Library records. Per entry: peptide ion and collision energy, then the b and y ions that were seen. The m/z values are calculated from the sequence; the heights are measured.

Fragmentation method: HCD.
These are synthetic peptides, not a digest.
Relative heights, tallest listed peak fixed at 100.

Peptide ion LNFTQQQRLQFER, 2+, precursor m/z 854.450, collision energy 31
175.119;100% y1
228.134;61% b2
304.162;7% y2
375.203;21% b3
451.230;18% y3
476.250;8% b4
552.799;9% y8++
579.289;20% y4
616.828;15% y9++
667.352;10% y10++
692.373;29% y5
732.367;13% b6
740.886;21% y11++
797.908;13% y12++
848.474;8% y6
1016.527;19% b8
1129.611;12% b9
1257.670;15% b10
1533.781;54% b12

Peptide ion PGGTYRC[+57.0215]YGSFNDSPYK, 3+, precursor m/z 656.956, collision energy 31
147.113;13% y1
155.081;12% b2
212.103;4% b3
310.176;8% y2
313.151;2% b4
316.661;1% b6++
396.677;4% b7++
407.229;28% y3
435.703;2% y7++
478.208;3% b8++
494.261;29% y4
506.719;3% b9++
550.235;7% b10++
609.288;6% y5
623.769;3% b11++
680.791;4% b12++
723.331;8% y6
738.304;18% b13++
747.328;3% y12++
781.820;8% b14++
792.346;2% b7
828.859;6% y13++
830.346;2% b15++
879.383;6% y14++
907.894;25% y15++
936.404;100% y16++
955.409;2% b8
957.431;6% y8
1012.431;4% b9
1014.453;7% y9
1099.463;3% b10
1177.516;2% y10
1246.531;2% b11

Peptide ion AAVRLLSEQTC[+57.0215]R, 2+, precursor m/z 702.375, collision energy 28
143.081;7% b2
175.119;90% y1
335.150;25% y2
398.251;43% b4
564.256;100% y4
624.419;53% b6
711.451;25% b7
780.331;92% y6
840.494;84% b8
893.415;70% y7
968.552;33% b9
1006.499;92% y8
1069.600;32% b10
1229.631;52% b11

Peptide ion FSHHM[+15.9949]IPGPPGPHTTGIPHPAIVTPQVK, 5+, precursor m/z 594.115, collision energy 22
147.113;2% y1
235.108;2% b2
246.181;1% y2
328.634;12% b5++
385.176;71% b6++
433.703;4% b7++
462.213;7% b8++
470.224;3% b13+++
471.293;1% y4
476.795;27% y9++
503.907;2% b14+++
509.226;2% b4
510.740;1% b9++
556.596;1% b16+++
572.340;2% y5
593.851;17% y11++
626.642;1% b18+++
649.699;4% y19+++
656.261;7% b5
672.328;11% b19+++
678.904;1% y13++
682.049;11% y20+++
701.057;12% y21+++
729.427;2% y14++
733.408;100% y22+++
769.345;18% b6
771.102;1% y23+++
779.951;2% y15++
784.493;4% y7
855.530;1% y8
890.933;4% b17++
923.419;1% b8
939.459;1% b18++
952.583;3% y9

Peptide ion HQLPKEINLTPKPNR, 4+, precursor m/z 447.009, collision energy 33
175.119;14% y1
193.611;7% y3++
257.658;1% y4++
266.125;26% b2
289.162;4% y2
302.682;1% b5++
306.185;15% y5++
356.709;7% y6++
367.203;9% b6++
379.209;37% b3
386.215;86% y3
392.224;2% b10+++
413.251;2% y7++
423.745;8% b7++
437.258;2% y11+++
469.609;4% y12+++
470.272;13% y8++
476.262;5% b4
480.767;13% b8++
507.303;1% y13+++
514.310;9% y4
526.814;8% y9++
537.309;8% b9++
587.833;1% b10++
591.336;11% y10++
604.357;3% b5
611.362;100% y5
655.383;5% y11++
703.909;4% y12++
712.410;15% y6
733.399;3% b6
825.494;5% y7
846.483;2% b7
939.537;5% y8
960.526;1% b8
1052.621;1% y9

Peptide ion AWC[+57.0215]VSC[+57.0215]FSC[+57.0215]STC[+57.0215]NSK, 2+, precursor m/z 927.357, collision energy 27
234.145;9% y2
258.124;45% b2
348.188;8% y3
418.154;58% b3
508.218;16% y4
696.298;11% y6
798.799;8% y13++
856.329;14% y7
943.361;42% y8
1090.429;35% y9
1250.460;37% y10
1337.492;100% y11
1436.560;43% y12
1596.591;24% y13

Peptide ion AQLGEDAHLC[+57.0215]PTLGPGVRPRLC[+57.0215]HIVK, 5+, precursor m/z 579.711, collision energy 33
147.113;36% y1
200.103;100% b2
246.181;15% y2
313.187;7% b3
359.265;1% y3
477.950;2% y12+++
496.958;4% y13+++
534.652;4% y14+++
548.248;2% b10++
600.686;20% y16+++
654.029;12% y17+++
691.724;5% y18+++
709.369;1% b20+++
716.422;16% y12++
737.410;17% y19+++
744.933;34% y13++
761.089;7% y20+++
799.432;10% y21+++
801.475;18% y14++
842.446;7% y22+++
851.999;7% y15++
861.453;30% y23+++
900.525;31% y16++
980.540;15% y17++
1037.082;8% y18++
1105.612;1% y19++

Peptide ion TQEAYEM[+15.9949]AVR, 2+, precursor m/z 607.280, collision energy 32
175.119;22% y1
230.114;100% b2
274.187;5% y2
345.224;7% y3
359.156;27% b3
392.687;3% y6++
428.205;1% y7++
430.193;9% b4
492.260;13% y4
556.756;1% y9++
593.257;1% b5
621.302;28% y5
784.366;42% y6
855.403;48% y7
869.335;1% b7
984.445;88% y8
1112.504;1% y9

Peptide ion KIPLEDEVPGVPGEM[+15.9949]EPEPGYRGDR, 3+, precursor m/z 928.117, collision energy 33
175.119;38% y1
242.186;4% b2
347.167;4% y3
410.707;15% y7++
523.754;13% y9++
661.793;3% y11++
803.352;42% y14++
820.406;21% y7
881.397;4% y16++
929.923;100% y17++
979.457;18% y18++
1043.979;20% y19++
1046.501;16% y9
1101.492;14% y20++
1166.013;19% y21++
1222.555;9% y22++
1271.082;21% y23++